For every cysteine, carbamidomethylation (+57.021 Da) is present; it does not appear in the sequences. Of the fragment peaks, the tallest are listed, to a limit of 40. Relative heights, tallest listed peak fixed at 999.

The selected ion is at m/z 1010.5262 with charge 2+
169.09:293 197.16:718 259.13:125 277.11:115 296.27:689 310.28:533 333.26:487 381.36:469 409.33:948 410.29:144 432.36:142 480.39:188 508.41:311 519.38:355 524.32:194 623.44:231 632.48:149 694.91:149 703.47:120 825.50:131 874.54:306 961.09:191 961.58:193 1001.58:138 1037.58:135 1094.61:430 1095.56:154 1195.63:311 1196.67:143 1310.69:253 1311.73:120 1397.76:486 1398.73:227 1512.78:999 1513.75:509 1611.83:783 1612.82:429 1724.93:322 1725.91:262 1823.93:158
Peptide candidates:
- VPVIVDSDTGYGNALSVWK - 0.99
PTMs: none
Formula: C92H142N22O29
Calculated monoisotopic mass: 2019.0313 Da
Mass error: +3.2 ppm
Explained intensity: 90%
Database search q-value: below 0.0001
Source protein: Methylisocitrate lyase (Nmar_0256, A9A324)
Location: 74-92
Taxon: Nitrosopumilus maritimus
Neutral mass: 2019.038 Da
Order not fixed by the main ion series: G12-N13, W18-K19
Annotated peaks: y14 = 1512.78, b4 = 409.33, y15 = 1611.83, b2 = 197.16, b3 = 296.27, y14 M+1 = 1513.75, y2 = 333.26, y13 = 1397.76, a4 = 381.36, y10 = 1094.61, y15 M+1 = 1612.82, y4 = 519.38, y16 = 1724.93, b5 = 508.41, y11 = 1195.63, y8 = 874.54, a2 = 169.09, y16 M+1 = 1725.91, y12 = 1310.69, b6 = 623.44, y13 M+1 = 1398.73, y18²⁺ = 961.09, a5 = 480.39, y17 = 1823.93, y10 M+1 = 1095.56, y5 = 632.48, b4 M+1 = 410.29, y11 M+1 = 1196.67, y3 = 432.36, precursor-H2O²⁺ = 1001.58, y9 = 1037.58, b8 = 825.50, y6 = 703.47, y12 M+1 = 1311.73

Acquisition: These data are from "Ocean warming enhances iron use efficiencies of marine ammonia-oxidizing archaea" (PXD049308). The sample material stems from Nitrosopumilus maritimus SCM1. Mid-exponential cells; proteins extracted by modified bead-beating method, trypsin digested; LC-MS/MS on Dionex nanoLC coupled to Thermo Orbitrap Fusion. Sample conditions: strain: SCM1; material: whole cells; medium: trace metal clean medium with 1 mM ammonia. Enzyme: trypsin. Acquisition was done on Orbitrap Fusion. Low-resolution MS/MS; allow 0.5 m/z on fragment masses.